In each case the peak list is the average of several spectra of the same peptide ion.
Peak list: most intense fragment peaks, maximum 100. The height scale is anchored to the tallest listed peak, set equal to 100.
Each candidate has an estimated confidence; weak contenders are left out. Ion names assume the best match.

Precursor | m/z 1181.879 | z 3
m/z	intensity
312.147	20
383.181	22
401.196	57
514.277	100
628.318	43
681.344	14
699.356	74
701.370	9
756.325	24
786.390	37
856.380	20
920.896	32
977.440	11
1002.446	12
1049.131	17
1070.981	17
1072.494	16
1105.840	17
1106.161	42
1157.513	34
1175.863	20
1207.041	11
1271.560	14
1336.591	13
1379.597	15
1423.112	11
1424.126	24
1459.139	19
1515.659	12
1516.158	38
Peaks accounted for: 756.33 [y14++], 856.38 [y16++ +SI], 920.90 [y17++ +E], 977.44 [y18++ +I], 1157.51 [y21++ +SSW], 1207.04 [y22++ +V], 1271.56 [y23++ +E], 1379.60 [y25++ +SE], 1423.11 [y26++ +S], 1515.66 [y28++ +NA], 401.20 [b4], 514.28 [b5 +I], 628.32 [b6 +N], 699.36 [b7 +A], 786.39 [b8 +S], 1002.45 [b10 +SE], 312.15 [b3-H2O], 383.18 [b4-H2O], 681.34 [b7-H2O], 1175.86 [parent-H2O+++], 1516.16 [y28++ 13C]
Best match: DLTAINASSEEVSSWIESINNEHAQNNASGEAR (confidence 0.90)
Mods: none | Calculated mass: 3542.6146 Da | Backbone bonds with an ion: 12 of 32

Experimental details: Taxon: Zea mays. Fragmentation mode: CID.